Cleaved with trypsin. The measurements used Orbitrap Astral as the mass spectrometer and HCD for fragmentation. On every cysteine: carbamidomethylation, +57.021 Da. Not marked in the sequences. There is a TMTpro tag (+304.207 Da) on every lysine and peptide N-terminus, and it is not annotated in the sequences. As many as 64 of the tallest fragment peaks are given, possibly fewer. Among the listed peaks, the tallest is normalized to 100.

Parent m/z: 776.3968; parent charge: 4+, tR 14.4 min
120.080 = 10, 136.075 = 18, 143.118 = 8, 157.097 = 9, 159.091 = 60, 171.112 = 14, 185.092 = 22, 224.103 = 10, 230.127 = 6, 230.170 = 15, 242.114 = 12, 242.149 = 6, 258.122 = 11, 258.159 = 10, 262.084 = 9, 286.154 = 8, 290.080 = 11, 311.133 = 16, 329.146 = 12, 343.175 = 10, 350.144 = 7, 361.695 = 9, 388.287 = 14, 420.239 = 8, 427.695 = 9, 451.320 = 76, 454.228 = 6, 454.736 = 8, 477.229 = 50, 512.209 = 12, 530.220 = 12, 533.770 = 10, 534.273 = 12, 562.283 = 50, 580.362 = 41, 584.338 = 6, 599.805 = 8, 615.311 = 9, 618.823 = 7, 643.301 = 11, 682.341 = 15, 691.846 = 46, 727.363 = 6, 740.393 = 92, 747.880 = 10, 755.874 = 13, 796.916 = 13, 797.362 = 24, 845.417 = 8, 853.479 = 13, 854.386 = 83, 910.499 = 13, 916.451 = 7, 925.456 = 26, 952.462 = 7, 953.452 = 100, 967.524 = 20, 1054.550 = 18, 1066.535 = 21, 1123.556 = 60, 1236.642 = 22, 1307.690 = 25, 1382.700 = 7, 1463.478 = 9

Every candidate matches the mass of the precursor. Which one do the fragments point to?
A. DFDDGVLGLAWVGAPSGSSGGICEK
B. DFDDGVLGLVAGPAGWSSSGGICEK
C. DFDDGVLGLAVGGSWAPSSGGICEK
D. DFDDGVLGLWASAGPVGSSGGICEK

A
Matched b and y fragment ions: 21 for A, 15 for B, 16 for C and 16 for D.

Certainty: secure, 99%
Fragment annotation: y1 at 451.320, y2 at 580.362, y3 at 740.393, y4 at 853.479, y5 at 910.499, y6 at 967.524, y7 at 1054.550, y9^2 at 599.805, y11 at 1382.700, y11^2 at 691.846, y12^2 at 727.363, y13^2 at 755.874, b1 at 420.239, b3 at 682.341, b4 at 797.362, b5 at 854.386, b6 at 953.452, b7 at 1066.535, b8 at 1123.556, b9 at 1236.642, b10 at 1307.690, y3-H2O^2 at 361.695, y8-H2O^2 at 562.283, y16-NH3^2 at 925.456, internal-LG-CO at 143.118, internal-GV at 157.097, internal-LG at 171.112, internal-PS at 185.092, internal-PSG-H2O at 224.103, internal-AW-CO at 230.127, internal-PSG at 242.114, internal-GLA at 242.149, internal-AW at 258.122, internal-WV-CO at 258.159, internal-CE-CO at 262.084, internal-WV at 286.154, internal-CE at 290.080, internal-PSGS at 329.146, internal-WVG at 343.175, imm F at 120.080, imm W at 159.091